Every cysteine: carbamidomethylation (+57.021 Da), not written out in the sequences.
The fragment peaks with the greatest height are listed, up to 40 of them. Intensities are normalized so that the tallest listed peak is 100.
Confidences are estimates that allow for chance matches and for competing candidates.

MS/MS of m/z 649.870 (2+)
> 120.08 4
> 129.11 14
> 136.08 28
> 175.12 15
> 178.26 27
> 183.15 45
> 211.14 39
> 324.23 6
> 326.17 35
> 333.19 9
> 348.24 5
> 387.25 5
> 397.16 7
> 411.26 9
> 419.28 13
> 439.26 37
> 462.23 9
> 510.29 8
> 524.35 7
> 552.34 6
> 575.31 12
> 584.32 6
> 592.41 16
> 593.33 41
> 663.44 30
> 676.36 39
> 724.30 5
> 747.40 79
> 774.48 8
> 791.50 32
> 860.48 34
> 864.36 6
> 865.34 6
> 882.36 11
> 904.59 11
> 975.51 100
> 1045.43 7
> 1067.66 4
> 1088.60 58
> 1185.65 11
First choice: LPIDIATLETGR
How sure: secure, 99%
Alternatives: none found
Elemental formula: C57H99N15O19
Intensity explained: 72%
Bonds covered: 10 of 11
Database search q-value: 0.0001
Species: Rhizobium etli
Explained peaks: y9 at 975.51, y7 at 747.40, y10 at 1088.60, a2 at 183.15, y11^2+ at 593.33, b2 at 211.14, y6 at 676.36, b4 at 439.26, int. PID at 326.17, y8 at 860.48, y1 at 175.12, y5 at 575.31, y11 at 1185.65, y4 at 462.23, a4 at 411.26, y3 at 333.19, int. PIDIA at 510.29, a5 at 524.35, y11-H2O^2+ at 584.32, b3 at 324.23, b5 at 552.34

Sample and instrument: Organism: Rhizobium etli CFN 42. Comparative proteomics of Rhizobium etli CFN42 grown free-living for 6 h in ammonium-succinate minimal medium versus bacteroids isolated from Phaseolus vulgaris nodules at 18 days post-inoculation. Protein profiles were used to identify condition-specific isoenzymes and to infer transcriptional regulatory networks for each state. Sample details: strain: CFN42; material: free-living cells; setting: free-living culture; time: 6 h growth; medium: minimal medium with ammonium chloride and succinate. For digestion, trypsin was used. Instrument: LTQ; fragmentation: HCD.